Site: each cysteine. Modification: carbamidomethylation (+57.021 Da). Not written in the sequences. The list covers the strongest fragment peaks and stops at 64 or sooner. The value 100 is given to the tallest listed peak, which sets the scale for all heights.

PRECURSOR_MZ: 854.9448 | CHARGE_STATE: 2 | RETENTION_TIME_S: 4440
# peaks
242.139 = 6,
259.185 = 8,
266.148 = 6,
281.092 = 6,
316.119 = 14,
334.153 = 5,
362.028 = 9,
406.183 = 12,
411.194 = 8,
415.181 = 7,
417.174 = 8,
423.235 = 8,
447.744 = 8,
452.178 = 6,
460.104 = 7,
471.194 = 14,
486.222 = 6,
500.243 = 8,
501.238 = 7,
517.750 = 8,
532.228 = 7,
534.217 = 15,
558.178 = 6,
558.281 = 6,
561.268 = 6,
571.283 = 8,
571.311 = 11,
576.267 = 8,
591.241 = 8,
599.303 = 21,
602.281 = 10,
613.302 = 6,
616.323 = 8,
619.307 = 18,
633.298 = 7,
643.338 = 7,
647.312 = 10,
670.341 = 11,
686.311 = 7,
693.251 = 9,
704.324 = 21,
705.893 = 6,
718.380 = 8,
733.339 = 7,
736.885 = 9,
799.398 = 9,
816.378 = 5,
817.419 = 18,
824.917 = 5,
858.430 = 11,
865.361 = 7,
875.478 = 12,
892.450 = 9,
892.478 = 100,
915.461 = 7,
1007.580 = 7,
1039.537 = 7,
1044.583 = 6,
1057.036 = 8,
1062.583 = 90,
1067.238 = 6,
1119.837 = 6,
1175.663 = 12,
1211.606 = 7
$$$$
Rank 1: AFADEIGIPFLETSAK
Probability correct: 0.90
PTMs: none
Molecular formula: C79H121N17O25
Share of listed intensity explained: 44%
Bond coverage: 4 of 15
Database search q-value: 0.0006
Source protein: GTP-binding protein YPTC1 (YPTC1, Q39571)
Taxon: Chlamydomonas reinhardtii
Residues whose order the peaks leave open: A1-E5, P9-K16
Ion assignments: 892.48: y_8, 1062.58: y_10 +GI, 1175.66: y_11 +I, 534.22: b_5, 647.31: b_6 +I, 704.32: b_7 +G, 817.42: b_8 +I, 1044.58: y_10-H2O, 736.89: y_14-H2O²⁺, 686.31: b_7-H2O, 799.40: b_8-H2O, 619.31: a_6, 415.18: internal DEIG

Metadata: Organism of origin: Chlamydomonas reinhardtii. Conditions of this sample: material: purified mitochondria; extract: immunoprecipitation eluate. Proteolytic enzyme: trypsin. MS used: Q Exactive.